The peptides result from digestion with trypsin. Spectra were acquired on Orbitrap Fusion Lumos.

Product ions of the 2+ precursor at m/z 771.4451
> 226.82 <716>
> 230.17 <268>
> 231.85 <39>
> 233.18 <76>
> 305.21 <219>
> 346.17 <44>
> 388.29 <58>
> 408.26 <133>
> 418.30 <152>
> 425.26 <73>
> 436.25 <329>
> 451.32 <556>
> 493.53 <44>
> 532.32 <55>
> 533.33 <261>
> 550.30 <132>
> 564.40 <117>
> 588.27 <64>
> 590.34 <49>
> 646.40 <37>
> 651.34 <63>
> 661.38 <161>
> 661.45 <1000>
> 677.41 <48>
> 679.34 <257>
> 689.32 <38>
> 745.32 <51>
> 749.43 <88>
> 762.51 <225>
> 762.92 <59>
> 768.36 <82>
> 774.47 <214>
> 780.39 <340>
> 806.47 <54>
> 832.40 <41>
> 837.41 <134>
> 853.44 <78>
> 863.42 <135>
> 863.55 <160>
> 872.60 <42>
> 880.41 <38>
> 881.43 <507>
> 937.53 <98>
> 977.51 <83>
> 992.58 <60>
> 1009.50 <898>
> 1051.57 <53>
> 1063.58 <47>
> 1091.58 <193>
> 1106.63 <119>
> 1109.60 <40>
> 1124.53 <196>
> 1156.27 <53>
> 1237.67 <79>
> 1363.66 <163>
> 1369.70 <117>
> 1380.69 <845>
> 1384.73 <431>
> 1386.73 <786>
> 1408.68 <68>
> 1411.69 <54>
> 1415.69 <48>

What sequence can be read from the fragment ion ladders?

The 2+ precursor ion, m/z 771.4451, has neutral mass 1540.876 Da.

y series read C-terminus first; origin at water plus a proton (19.018):
y1 451.32: +432.30 = K(+304.21)
y2 564.40: +113.08 = L/I
y3 661.45: +97.05 = P
y4 762.51: +101.06 = T
y5 863.55: +101.04 = T
y6 992.58: +129.03 = E
y7 1106.63: +114.05 = N
Mass difference, last y ion to MH+: 435.25 = M with the terminal +304.21

With a proton (1.007) as the starting point, the b ladder from the N-terminus reads:
b1 436.25: +435.24 = M with the terminal +304.21
b2 550.30: +114.05 = N
b3 679.34: +129.04 = E
b4 780.39: +101.05 = T
b5 881.43: +101.04 = T
b7 1091.58: +210.15 = a gap that may be L/I + P (this step gives no order)
Going from the last b ion to the whole peptide (MH+ minus water): 432.29 = K(+304.21)

The peptide in the match is (tmtpro)-MNETTPLK(tmtpro), at 1540.878 Da by calculation. These steps cannot tell L from I.

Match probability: 99%
Assignments: 661.45 y3 | 451.32 y1 | 881.43 b5 | 780.39 b4 | 436.25 b1 | 679.34 b3 | 762.51 y4 | 305.21 tag ion | 1091.58 b7 | 863.55 y5 | 863.42 b5-18 | 408.26 a1 | 550.30 b2 | 1106.63 y7 | 564.40 y2 | 853.44 a5 | 651.34 a3 | 992.58 y6 | 1063.58 a7
Further peaks fit a co-eluting peptide: (tmtpro)-LDGALYNQSTR/2 at m/z 771.41, with 533.33 b2 | 590.34 b3 | 661.38 b4 | 768.36 y6 | 774.47 b5 | 937.53 b6 | 1009.50 y9 | 1051.57 b7 | 1124.53 y10